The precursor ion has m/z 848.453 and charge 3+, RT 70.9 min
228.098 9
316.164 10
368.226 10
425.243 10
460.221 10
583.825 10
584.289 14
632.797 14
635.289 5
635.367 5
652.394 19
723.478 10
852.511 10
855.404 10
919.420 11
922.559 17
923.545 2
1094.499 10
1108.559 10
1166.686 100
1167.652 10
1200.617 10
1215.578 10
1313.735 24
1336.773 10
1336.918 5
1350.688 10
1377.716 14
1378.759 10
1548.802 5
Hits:
1. DTDRM(ox)VNVFLGIPFAQAPLGPLR (fairly confident, 90%)
Mods: oxidation on M5; Explained intensity: 64%; Precursor neutral mass: 2542.337 Da; Order not shown by the fragments: D1-F9, P13-F14, A15-Q16, P18-R23
Annotation: y11 1166.686 | y6 652.394 | y9 922.559 | b12 1377.716 | b11++ 632.797 | PFA internal 316.164 | y3-NH3 368.226 | y4-NH3 425.243 | M(ox)VNV internal 460.221 | y11++ 583.825 | y7 723.478 | b9 1094.499 | b11-CH4SO 1200.617 | y13 1336.773 | y6-NH3 635.367

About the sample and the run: Protein digestion was performed with trypsin.